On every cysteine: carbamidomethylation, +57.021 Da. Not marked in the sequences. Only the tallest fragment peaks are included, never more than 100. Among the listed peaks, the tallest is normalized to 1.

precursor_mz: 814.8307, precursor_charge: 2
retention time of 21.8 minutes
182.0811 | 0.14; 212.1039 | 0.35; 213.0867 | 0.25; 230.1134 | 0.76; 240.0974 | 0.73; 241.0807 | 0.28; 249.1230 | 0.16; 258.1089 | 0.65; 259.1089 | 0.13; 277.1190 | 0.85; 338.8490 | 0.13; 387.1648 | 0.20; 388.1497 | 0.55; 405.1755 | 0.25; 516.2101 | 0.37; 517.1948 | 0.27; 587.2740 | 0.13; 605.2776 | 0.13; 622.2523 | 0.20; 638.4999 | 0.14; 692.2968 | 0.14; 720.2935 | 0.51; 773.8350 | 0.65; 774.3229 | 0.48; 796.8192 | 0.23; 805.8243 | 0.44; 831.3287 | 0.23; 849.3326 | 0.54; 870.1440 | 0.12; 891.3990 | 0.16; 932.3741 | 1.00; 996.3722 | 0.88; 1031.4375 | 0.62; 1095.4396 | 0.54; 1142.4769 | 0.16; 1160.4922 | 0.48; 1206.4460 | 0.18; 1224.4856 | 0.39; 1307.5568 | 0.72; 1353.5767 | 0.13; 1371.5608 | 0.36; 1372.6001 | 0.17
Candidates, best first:
1. QEFEVM[+15.9949]EDHAGTYG, probability 99%
PTMs: oxidation on M6 | Calculated monoisotopic mass: 1627.6461 Da | Precursor error: +0.5 ppm | Matched intensity: 76% | Cleavages seen: 6 of 13 | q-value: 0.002 | Source protein: Microtubule-associated protein tau (MAPT, P10636) | Position in protein: 6-19 | Neutral mass: 1627.647 Da | Cleavage: one end was not made by the enzyme
Matched peaks: y7 (720.2935), y8 (849.3326), y9 (996.3722), y10 (1095.4396), y11 (1224.4856), y12 (1371.5608), b2 (258.1089), b3 (405.1755), y8-H2O (831.3287), y9-CH4SO (932.3741), y10-CH4SO (1031.4375), y11-CH4SO (1160.4922), y12-CH4SO (1307.5568), b2-H2O (240.0974), b2-NH3 (241.0807), b3-H2O (387.1648), b3-NH3 (388.1497), b4-H2O (516.2101), b4-NH3 (517.1948), a2 (230.1134), prec-H2O^2 (805.8243), int. EF-CO (249.1230), int. EF-H2O (259.1089), int. EF (277.1190)

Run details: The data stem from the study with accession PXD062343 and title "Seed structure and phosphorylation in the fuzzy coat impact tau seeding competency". The specimen is from Homo sapiens. Sample conditions: treatment: GSK3 beta kinase. Digestion: trypsin. Fragmentation was carried out by HCD, with Orbitrap Exploris 480 as the instrument.